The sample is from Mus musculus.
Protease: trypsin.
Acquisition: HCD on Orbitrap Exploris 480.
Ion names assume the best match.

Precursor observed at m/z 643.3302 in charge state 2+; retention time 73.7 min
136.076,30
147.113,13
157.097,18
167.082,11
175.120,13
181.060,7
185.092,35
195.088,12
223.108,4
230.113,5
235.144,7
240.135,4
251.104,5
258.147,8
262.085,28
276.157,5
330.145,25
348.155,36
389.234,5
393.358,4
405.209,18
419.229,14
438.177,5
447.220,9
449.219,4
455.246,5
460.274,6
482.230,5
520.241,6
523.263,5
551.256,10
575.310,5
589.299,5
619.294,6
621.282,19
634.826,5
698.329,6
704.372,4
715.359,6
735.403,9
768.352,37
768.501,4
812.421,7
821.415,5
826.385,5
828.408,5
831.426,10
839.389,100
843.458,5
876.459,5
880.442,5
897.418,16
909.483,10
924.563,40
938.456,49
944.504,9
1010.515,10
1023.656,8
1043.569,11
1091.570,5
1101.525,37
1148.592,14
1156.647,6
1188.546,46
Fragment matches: 897.418 (b8); 1148.592 (y10); 147.113 (y1); 195.088 (b2); 551.256 (b5); 1010.515 (b9); 735.403 (y6); 258.147 (y2-H2O); 698.329 (b6); 460.274 (y4); 826.385 (b7); 438.177 (b4); 523.263 (a5); 1091.570 (y9); 634.826 (p-NH3 2+); 389.234 (y3); 276.157 (y2); 449.219 (b8 2+)
Assignment: HGNEIFQALEK
Probability correct: 0.99
Modifications: none; Molecular formula: C57H88N16O18; Theoretical neutral mass: 1284.6463 Da; Precursor error: -0.3 ppm; Explained intensity: 16%; Order not shown by the fragments: N3-E4